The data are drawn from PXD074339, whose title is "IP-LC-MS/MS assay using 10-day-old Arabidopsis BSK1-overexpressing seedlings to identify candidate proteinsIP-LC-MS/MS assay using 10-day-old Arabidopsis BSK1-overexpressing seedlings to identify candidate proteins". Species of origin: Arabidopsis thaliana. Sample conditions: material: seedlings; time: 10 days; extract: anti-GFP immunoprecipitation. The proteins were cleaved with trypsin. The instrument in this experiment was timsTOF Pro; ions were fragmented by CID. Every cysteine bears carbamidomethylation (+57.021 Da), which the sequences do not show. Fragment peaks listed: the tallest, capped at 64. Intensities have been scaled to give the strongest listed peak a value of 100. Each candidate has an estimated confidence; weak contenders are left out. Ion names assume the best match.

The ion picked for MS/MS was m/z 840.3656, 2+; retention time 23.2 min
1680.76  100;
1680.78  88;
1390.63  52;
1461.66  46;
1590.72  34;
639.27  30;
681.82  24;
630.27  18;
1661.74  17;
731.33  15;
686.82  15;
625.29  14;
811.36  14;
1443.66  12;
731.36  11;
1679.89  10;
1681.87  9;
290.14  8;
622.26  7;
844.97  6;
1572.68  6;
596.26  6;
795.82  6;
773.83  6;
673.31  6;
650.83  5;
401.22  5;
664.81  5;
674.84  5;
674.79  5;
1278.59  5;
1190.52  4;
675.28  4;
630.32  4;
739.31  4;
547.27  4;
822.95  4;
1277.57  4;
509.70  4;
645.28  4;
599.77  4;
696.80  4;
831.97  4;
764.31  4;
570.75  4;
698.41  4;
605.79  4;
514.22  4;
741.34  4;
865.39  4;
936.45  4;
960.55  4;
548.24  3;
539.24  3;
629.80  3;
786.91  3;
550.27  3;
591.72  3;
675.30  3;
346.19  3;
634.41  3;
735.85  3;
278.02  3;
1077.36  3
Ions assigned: 290.14 y3, 625.29 b5, 811.36 b7, 514.22 b9++, 1190.52 b10, 639.27 b11++, 1390.63 b12, 1461.66 b13, 731.33 b13++, 1590.72 b14, 630.27 b11-H2O++, 686.82 b12-H2O++, 1443.66 b13-H2O, 1572.68 b14-H2O
Leading candidate: NKHMNADTDYSIAEA
Confidence: firm, 99%
PTMs: none; Calculated monoisotopic mass: 1678.7257 Da; Error: -5.4 ppm; Cleavages seen: 8 of 14; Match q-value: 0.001; Source protein: Maltose/maltodextrin-binding periplasmic protein (malE, P0AEX9); Protein positions: 227-241; Measured neutral mass: 1678.717 Da